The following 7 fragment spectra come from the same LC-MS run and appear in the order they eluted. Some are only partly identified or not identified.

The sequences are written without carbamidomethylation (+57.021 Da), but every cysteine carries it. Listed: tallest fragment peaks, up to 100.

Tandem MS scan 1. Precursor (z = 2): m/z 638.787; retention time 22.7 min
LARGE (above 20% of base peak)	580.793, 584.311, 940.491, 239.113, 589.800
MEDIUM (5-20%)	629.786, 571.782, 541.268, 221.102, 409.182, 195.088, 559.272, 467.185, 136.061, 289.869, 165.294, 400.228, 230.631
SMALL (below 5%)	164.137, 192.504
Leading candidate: HTTSVS(ph)PSPAGR (confidence 60%); or HTTS(ph)VSPSPAGR (confidence 25%)
Positional isomers that this scan does not fully resolve.
Protein's organism: Homo sapiens
Peak annotations, assuming the first: 221.102 = b2-H2O+; 239.113 = b2+; 400.228 = y4+; 409.182 = b4-H2O+; 584.311 = y6+; 589.800 = precursor-H3PO4++; 629.786 = precursor-H2O++; 940.491 = y10-H3PO4+

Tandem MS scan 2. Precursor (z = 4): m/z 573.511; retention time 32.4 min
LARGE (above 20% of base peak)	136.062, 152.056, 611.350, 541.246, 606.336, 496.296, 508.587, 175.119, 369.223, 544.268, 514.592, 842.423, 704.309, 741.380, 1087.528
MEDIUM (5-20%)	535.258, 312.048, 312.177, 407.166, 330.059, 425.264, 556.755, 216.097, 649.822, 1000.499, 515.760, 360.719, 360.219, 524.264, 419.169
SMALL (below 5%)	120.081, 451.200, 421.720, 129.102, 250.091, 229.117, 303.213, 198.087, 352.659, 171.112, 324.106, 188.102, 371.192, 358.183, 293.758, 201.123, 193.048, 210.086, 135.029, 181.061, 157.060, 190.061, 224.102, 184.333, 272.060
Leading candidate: LGTHGS(ph)PTASSQSSATNMAIHR (confidence 60%); or LGTHGSPTAS(ph)SQSSATNMAIHR (confidence 10%); or LGT(ph)HGSPTASSQSSATNMAIHR (confidence 5%); or LGTHGSPT(ph)ASSQSSATNMAIHR (confidence 5%)
Positional isomers that this scan does not fully resolve.
Protein's organism: Homo sapiens
Peak annotations, assuming the first: 171.112 = b2+; 175.119 = y1+; 312.177 = y2+; 371.192 = y6++; 407.166 = b8-H2O++; 421.720 = y7++; 425.264 = y3+; 496.296 = y4+; 535.258 = b6-H3PO4+; 544.268 = y10++; 741.380 = y6+; 842.423 = y7+; 1000.499 = y9+; 1087.528 = y10+

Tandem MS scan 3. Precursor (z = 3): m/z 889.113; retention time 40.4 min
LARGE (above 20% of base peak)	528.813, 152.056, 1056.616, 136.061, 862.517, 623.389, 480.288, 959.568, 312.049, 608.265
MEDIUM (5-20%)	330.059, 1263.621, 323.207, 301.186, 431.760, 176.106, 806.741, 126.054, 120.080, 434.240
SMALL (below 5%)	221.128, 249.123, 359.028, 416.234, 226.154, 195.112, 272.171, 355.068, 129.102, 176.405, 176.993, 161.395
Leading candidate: FTPPAESGS(ph)PSKETLPPPAAPPKPGK (confidence 30%); or FTPPAESGSPS(ph)KETLPPPAAPPKPGK (confidence 10%); or FTPPAESGSPSKET(ph)LPPPAAPPKPGK (confidence 10%); or FTPPAES(ph)GSPSKETLPPPAAPPKPGK (confidence 5%)
Positional isomers that this scan does not fully resolve.
Peak annotations, assuming the first: 120.080 = immonium F; 129.102 = y1-H2O+; 195.112 = internal PP; 221.128 = a2+; 226.154 = internal PK; 249.123 = b2+; 301.186 = y3+; 323.207 = internal PPK; 431.760 = y9++; 434.240 = internal PPPAA; 480.288 = y10++; 528.813 = y11++; 623.389 = y6+; 862.517 = y9+; 959.568 = y10+; 1056.616 = y11+

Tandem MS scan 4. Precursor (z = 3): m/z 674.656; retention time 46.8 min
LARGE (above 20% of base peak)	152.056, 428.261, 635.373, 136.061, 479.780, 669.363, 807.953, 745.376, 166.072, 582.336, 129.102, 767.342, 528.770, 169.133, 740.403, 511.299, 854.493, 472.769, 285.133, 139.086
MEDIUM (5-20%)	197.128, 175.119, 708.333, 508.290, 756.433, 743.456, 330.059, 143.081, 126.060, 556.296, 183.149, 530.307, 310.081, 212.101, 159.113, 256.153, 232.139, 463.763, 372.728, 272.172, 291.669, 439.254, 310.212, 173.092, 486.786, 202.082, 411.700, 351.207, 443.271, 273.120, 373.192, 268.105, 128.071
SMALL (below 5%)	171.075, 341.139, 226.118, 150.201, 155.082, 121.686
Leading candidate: AAS(ph)PPRPLLSNASAT(ph)PVGR (confidence 99%)
Mods: phosphorylation on S3 and phosphorylation on T15
Formula: C80H138N26O31P2
Backbone bonds with an ion: 6 of 18
Protein's organism: Homo sapiens
Peak annotations: 143.081 = b2+; 175.119 = y1+; 212.101 = b3-H3PO4+; 232.139 = y2+; 256.153 = y5-H3PO4++; 273.120 = internal SNA; 291.669 = y6-H3PO4++; 310.081 = b3+; 428.261 = y4+; 443.271 = b9-H3PO4++; 486.786 = b10-H3PO4++; 511.299 = y5-H3PO4+; 582.336 = y6-H3PO4+; 669.363 = y7-H3PO4+; 740.403 = y8-H3PO4+; 767.342 = y7+; 807.953 = y16-H3PO4++

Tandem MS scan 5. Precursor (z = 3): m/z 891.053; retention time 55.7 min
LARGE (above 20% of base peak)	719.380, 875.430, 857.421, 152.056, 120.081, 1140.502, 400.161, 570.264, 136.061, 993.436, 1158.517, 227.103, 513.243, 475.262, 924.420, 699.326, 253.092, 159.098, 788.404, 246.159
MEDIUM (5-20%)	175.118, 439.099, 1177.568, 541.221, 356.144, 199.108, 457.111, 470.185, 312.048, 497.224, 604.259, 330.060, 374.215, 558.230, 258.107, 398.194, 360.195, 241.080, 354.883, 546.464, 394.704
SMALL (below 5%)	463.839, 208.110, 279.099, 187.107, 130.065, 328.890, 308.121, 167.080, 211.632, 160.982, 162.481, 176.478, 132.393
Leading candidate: DHFLGPQESFPEENASS(ph)PFTQAR (confidence 98%)
Mods: phosphorylation on S17
Formula: C114H164N31O42P
Backbone bonds with an ion: 12 of 22
Protein's organism: Homo sapiens
Peak annotations: 120.081 = immonium F; 175.118 = y1+; 199.108 = internal PE-CO; 227.103 = internal PE; 246.159 = y2+; 253.092 = b2+; 258.107 = internal QE; 356.144 = internal PEE; 360.195 = y6++; 374.215 = y3+; 394.704 = y7-H3PO4++; 398.194 = b7++; 400.161 = b3+; 470.185 = internal PEEN; 475.262 = y4+; 497.224 = b9-H2O++; 513.243 = b4+; 541.221 = internal PEENA; 570.264 = b5+; 719.380 = y6+; 788.404 = y7-H3PO4+; 875.430 = y8-H3PO4+; 924.420 = b8+; 993.436 = b9-H2O+; 1140.502 = b10-H2O+; 1158.517 = b10+

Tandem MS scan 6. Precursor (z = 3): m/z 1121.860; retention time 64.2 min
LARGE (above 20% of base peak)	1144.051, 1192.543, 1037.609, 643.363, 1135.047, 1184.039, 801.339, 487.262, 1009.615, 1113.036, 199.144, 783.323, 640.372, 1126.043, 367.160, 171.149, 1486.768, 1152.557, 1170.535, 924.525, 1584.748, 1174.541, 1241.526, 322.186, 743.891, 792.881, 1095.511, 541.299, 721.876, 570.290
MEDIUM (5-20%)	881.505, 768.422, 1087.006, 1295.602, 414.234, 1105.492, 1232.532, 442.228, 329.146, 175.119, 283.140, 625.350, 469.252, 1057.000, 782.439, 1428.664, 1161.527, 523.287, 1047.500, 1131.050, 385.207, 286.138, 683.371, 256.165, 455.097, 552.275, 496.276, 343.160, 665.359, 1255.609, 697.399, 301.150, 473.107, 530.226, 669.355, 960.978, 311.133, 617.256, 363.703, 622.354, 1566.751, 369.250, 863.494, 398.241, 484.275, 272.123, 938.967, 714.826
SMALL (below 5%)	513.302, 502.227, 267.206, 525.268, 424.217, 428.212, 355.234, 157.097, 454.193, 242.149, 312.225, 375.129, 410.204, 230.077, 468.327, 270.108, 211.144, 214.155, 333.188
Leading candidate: unidentified

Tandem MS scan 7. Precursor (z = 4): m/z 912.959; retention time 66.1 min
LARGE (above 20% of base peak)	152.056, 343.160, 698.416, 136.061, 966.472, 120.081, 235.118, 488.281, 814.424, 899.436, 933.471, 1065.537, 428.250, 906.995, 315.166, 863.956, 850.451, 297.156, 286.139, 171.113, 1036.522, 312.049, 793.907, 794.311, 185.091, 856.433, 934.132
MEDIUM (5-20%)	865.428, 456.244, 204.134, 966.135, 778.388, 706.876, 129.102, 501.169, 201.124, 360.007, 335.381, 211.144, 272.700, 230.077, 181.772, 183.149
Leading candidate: IGDGLSPLPHLTESSSFLSTVTSVSRDS(ph)PIGNLGK (confidence 55%); or IGDGLSPLPHLTESSSFLSTVTS(ph)VSRDSPIGNLGK (confidence 10%); or IGDGLSPLPHLTESSSFLSTVT(ph)SVSRDSPIGNLGK (confidence 10%); or IGDGLSPLPHLTESSSFLSTVTSVS(ph)RDSPIGNLGK (confidence 10%)
Positional isomers that this scan does not fully resolve.
Protein's organism: Homo sapiens
Peak annotations, assuming the first: 120.081 = immonium F; 129.102 = y1-H2O+; 171.113 = b2+; 204.134 = y2+; 230.077 = internal GDG; 286.139 = b3+; 315.166 = a4+; 343.160 = b4+; 428.250 = a5+; 456.244 = b5+; 488.281 = y5+; 698.416 = y7+; 706.876 = y14-H3PO4++; 899.436 = y17++; 906.995 = y18-H3PO4++; 966.135 = y27+++

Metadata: In terms of species, the sample is from Homo sapiens. Proteomic and phosphoproteomic profiling of a panel of AML, esophageal and hepatocellular carcinoma cell lines, each grown in three independent cultures, to train a machine learning model that ranks anti-cancer drugs by efficacy. Runs are basal profiles without drug treatment. Recorded for this sample: material: cancer cell line. Proteins were cut into peptides with trypsin. What were the spectra measured on? Q Exactive Plus.